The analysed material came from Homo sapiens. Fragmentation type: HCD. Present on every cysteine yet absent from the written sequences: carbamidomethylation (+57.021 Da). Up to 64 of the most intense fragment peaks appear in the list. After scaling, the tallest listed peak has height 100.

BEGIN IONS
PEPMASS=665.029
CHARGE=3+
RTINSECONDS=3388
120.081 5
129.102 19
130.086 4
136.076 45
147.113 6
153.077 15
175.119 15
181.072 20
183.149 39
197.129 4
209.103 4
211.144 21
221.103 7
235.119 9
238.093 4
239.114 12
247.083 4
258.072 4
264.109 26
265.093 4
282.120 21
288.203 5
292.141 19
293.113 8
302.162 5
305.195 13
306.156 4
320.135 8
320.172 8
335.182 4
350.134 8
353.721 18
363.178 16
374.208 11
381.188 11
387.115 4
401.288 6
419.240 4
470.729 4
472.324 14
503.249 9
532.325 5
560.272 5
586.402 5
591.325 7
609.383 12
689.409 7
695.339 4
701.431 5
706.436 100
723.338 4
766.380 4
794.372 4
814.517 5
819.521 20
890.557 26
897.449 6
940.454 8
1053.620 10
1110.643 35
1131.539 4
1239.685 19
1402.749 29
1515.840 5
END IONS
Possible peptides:
#1 (carb)-HTVPIYEGYALPHAILR | very high, 99%
Modifications: carbamylation on the N-terminus
Elemental formula: C93H141N25O24
Calculated mass: 1992.0581 Da
Intensity explained: 81%
Bond coverage: 16 of 16
Order not fixed by the main ion series: none
Ion assignments: 136.076 Imm-Y | 153.077 a1 | 175.119 y1 | 181.072 b1 | 183.149 int(PI-CO) | 197.129 int(VP) | 209.103 int(HA) | 211.144 int(PI) | 235.119 int(PH) | 264.109 b2-H2O | 282.120 b2 | 288.203 y2 | 293.113 int(YE) | 305.195 y5^2+ | 306.156 int(PHA) | 350.134 int(YEG) | 353.721 y6^2+ | 363.178 b3-H2O | 374.208 int(PIY) | 381.188 b3 | 401.288 y3 | 419.240 int(ALPH) | 470.729 b8^2+ | 472.324 y4 | 503.249 int(PIYE) | 532.325 int(PHAIL) | 560.272 int(PIYEG) | 591.325 b5 | 609.383 y5 | 689.409 y6-NH3 | 706.436 y6 | 723.338 int(PIYEGY) | 819.521 y7 | 890.557 y8 | 940.454 b8 | 1053.620 y9 | 1110.643 y10 | 1239.685 y11 | 1402.749 y12 | 1515.840 y13